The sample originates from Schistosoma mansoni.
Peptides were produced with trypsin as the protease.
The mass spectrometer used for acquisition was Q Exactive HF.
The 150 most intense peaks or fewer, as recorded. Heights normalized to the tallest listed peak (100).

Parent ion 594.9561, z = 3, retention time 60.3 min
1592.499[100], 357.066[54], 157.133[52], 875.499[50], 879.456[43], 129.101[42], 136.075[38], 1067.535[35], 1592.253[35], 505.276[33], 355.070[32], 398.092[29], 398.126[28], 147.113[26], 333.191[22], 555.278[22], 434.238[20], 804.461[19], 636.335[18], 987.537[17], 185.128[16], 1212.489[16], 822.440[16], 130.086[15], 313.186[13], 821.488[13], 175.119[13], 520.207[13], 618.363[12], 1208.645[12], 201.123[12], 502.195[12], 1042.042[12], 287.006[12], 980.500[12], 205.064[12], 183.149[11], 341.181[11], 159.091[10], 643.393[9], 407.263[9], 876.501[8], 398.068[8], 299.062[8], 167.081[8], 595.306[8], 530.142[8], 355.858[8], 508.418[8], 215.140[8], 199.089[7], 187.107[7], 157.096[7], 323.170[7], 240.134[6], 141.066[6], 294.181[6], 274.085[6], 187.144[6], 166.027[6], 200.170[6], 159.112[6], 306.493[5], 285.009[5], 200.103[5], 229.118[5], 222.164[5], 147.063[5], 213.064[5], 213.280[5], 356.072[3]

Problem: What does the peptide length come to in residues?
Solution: Residue count: 17.

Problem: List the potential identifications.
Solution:
1) M(+15.99)GSLDVPSTGSVNDFLK (confidence 0.99)

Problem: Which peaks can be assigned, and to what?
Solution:
mz,ion
129.101,y1-H2O+
130.086,y1-NH3+
141.066,b2-CH4SO+
147.113,y1+
205.064,b2+
274.085,b3-H2O+
341.181,b4-CH4SO+
407.263,y3+
502.195,b5-H2O+
520.207,b5+
555.278,b6-CH4SO+
636.335,y5+
822.440,y7+
879.456,y8+
980.500,y9+
1067.535,y10+